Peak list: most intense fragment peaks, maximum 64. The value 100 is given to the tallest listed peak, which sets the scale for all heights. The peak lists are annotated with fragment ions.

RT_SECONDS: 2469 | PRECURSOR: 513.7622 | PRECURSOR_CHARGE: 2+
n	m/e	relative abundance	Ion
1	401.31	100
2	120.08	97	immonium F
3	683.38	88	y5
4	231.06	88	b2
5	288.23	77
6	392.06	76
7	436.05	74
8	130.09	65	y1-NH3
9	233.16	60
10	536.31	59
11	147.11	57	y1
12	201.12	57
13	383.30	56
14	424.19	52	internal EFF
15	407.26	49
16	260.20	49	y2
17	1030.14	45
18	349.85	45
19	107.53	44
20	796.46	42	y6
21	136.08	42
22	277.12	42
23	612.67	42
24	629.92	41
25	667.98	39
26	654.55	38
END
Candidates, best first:
- DDIEFFIK, 98%
Modifications: none
Formula: C49H71N9O15
Precursor mass error: +2.8 ppm
Intensity explained: 35%
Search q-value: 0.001
Cleavage: one end was not made by the enzyme
Residues the ladder does not order: E4-F6

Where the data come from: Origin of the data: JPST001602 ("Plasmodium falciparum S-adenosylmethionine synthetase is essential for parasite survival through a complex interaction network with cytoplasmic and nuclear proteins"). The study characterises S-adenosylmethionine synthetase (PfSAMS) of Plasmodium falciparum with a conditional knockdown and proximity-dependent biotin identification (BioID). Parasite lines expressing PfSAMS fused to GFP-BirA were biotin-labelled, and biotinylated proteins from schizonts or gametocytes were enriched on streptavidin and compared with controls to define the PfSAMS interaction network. Sample details: organism: Plasmodium falciparum; strain: NF54; extract: streptavidin pull-down of biotinylated proteins; method: nanoLC-MS/MS Orbitrap Exploris 480 DDA positive mode. Protease: trypsin. The peptide ions were fragmented by HCD.